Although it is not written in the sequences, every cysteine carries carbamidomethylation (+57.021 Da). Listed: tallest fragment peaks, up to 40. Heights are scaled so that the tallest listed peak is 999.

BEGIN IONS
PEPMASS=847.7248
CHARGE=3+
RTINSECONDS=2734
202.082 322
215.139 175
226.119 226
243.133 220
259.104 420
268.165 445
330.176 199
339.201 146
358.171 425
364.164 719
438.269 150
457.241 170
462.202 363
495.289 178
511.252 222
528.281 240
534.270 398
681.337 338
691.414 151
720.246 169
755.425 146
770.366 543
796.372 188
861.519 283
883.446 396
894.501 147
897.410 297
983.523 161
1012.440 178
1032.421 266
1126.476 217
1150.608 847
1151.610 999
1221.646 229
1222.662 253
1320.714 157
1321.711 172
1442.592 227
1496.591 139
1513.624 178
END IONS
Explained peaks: 364.164 (y3 +GCK), 534.270 (y5 +GI), 681.337 (y6 +F), 796.372 (y7 +D), 897.410 (y8 +T), 1012.440 (y9 +D), 1126.476 (y10 +N), 1442.592 (y13 +SDN), 1513.624 (y14 +A), 243.133 (b2 +LE), 755.425 (b7), 1496.591 (y14-NH3), 215.139 (a2)
Candidate: LETAVQLSWASDNNDTDFGIGCK (confident, 99%)
Mods: only the fixed ones
Elemental formula: C108H165N29O40S
Theoretical neutral mass: 2540.1489 Da
Error: +1.4 ppm
Measured neutral mass: 2540.153 Da
Residues whose order the peaks leave open: L1-E2, T3-L7, S8-W9, S11-N13, G19-I20, G21-K23

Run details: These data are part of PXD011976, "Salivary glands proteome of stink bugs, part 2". Derived from Nezara viridula. Recorded for this sample: material: salivary glands; sex and stage: mature female; extract: soluble protein extract, trypsin digest. The protease here was trypsin. The data come from Q Exactive Plus.